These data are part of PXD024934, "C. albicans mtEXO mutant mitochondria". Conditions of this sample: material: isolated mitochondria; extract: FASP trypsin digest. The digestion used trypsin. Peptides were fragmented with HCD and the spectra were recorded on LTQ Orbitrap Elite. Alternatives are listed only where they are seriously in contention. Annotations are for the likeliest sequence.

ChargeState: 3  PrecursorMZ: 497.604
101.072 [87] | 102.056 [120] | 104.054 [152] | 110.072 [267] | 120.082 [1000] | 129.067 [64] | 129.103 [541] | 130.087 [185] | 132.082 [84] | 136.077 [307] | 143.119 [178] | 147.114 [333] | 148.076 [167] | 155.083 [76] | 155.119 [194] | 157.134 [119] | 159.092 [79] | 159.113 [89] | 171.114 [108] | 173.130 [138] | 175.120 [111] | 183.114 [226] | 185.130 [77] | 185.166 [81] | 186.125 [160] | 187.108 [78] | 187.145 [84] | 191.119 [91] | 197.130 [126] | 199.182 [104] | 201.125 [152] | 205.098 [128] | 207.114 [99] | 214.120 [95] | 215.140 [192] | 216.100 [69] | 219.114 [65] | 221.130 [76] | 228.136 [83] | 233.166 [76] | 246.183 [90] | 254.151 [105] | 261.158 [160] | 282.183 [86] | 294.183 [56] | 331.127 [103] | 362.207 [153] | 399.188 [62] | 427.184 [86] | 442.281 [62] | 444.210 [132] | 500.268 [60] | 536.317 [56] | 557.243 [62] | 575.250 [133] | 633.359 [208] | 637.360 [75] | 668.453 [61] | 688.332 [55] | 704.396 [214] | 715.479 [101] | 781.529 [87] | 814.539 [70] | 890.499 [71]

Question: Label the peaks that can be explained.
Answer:
147.114  y1
261.158  y2
362.207  y3
633.359  y6
704.396  y7
216.100  b2
331.127  b3
444.210  b4
575.250  b5
688.332  b6
129.103  y1-H2O
130.087  y1-NH3
427.184  b4-NH3
557.243  b5-H2O
101.072  a1
228.136  internal-VAG
104.054  imm. M

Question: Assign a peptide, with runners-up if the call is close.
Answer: {"QSDIMIVAGTLTNK": "99%"}